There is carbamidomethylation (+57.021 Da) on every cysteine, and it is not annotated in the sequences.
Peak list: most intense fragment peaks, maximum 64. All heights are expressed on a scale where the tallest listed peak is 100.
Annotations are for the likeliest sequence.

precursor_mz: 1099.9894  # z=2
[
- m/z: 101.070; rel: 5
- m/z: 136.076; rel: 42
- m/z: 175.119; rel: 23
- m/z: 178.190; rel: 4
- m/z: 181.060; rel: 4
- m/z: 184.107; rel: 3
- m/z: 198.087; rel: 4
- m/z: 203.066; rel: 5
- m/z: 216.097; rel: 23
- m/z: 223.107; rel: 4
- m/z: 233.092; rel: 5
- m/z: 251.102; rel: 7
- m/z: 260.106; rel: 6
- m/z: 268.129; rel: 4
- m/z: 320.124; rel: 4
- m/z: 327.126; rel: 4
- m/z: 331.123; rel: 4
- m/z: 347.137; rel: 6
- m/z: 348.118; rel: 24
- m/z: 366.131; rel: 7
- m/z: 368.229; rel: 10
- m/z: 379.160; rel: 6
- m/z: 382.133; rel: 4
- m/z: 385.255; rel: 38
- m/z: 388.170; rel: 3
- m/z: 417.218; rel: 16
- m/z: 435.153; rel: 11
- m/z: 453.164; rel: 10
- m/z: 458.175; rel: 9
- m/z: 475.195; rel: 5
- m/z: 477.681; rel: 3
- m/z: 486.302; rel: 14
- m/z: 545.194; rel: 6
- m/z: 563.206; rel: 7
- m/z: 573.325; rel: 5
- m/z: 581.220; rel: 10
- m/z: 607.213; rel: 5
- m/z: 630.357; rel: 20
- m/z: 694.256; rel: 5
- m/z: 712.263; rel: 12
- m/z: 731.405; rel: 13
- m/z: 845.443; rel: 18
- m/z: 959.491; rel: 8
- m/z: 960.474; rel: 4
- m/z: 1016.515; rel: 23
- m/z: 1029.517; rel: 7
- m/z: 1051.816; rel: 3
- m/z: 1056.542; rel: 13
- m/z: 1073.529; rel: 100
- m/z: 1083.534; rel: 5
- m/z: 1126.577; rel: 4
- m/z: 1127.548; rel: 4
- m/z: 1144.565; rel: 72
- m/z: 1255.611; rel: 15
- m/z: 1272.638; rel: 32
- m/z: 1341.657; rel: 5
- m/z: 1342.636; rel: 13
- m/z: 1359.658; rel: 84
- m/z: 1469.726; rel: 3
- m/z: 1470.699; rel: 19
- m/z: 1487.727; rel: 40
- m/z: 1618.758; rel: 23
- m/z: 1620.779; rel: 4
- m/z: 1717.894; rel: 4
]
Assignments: [(175.12, "y1"), (385.26, "y3"), (486.30, "y4"), (573.33, "y5"), (630.36, "y6"), (731.41, "y7"), (845.44, "y8"), (959.49, "y9"), (1016.52, "y10"), (1073.53, "y11"), (1144.57, "y12"), (1272.64, "y13"), (1359.66, "y14"), (1487.73, "y15"), (1618.76, "y16"), (203.07, "b2"), (366.13, "b3"), (453.16, "b4"), (581.22, "b5"), (712.26, "b6"), (368.23, "y3-NH3"), (1126.58, "y12-H2O"), (1127.55, "y12-NH3"), (1255.61, "y13-NH3"), (1341.66, "y14-H2O"), (1342.64, "y14-NH3"), (1469.73, "y15-H2O"), (1470.70, "y15-NH3"), (348.12, "b3-H2O"), (435.15, "b4-H2O"), (563.21, "b5-H2O"), (694.26, "b6-H2O"), (198.09, "int SQ-H2O"), (216.10, "int SQ"), (223.11, "int SY-CO"), (233.09, "int SY-H2O"), (251.10, "int SY"), (260.11, "int QM"), (347.14, "int SQM"), (379.16, "int YSQ"), (475.20, "int SQMQ"), (101.07, "Q immonium"), (136.08, "Y immonium")]
Peptide call: DSYSQMQSQAGGNNTGSTPLR (99%)
Error: -0.7 ppm | Matched intensity: 87% | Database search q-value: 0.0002

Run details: enzyme=trypsin. Tandem mass spectra were obtained on Orbitrap Fusion Lumos.